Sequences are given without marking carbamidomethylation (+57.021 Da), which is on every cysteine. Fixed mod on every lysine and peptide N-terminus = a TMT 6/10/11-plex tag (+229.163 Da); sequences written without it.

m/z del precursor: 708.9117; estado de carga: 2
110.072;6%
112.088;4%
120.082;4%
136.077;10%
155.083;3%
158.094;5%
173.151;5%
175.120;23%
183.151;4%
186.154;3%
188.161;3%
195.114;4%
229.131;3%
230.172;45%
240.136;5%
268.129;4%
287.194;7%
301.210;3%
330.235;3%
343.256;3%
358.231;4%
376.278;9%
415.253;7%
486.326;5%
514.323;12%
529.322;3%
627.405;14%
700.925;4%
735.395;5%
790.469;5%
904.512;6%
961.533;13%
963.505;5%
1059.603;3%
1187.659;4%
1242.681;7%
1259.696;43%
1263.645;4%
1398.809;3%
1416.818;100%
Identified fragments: y1 +R 175.120, y10 1059.603, b1 +G 287.194, b2 +A 358.231, b3 +G 415.253, b4 +V 514.323, b5 +L 627.405, b6 +Y 790.469, b7 +N 904.512, b8 +G 961.533, y1-NH3 158.094, y2-NH3 229.131, a2 330.235, a4 486.326, precursor 1416.818, R-NH3 immonium 112.088, Y immonium 136.077, tag ion 230.172
Assignment: GAGVLYNGPIAR
Certainty: secure, 99%
Mods: only the fixed ones; Molecular formula: C61[13C]4H106N17[15N]O17; Intensity explained: 67%; Bond coverage: 9 of 11; Organism: Cupriavidus necator

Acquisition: The sample was sourced from Cupriavidus necator H16. Sample details: strain: H16; material: cells. Proteolytic enzyme: trypsin. Mass spectrometer used: Q Exactive. Where isotope peaks gave a fragment's charge, it was converted to its singly charged m/z.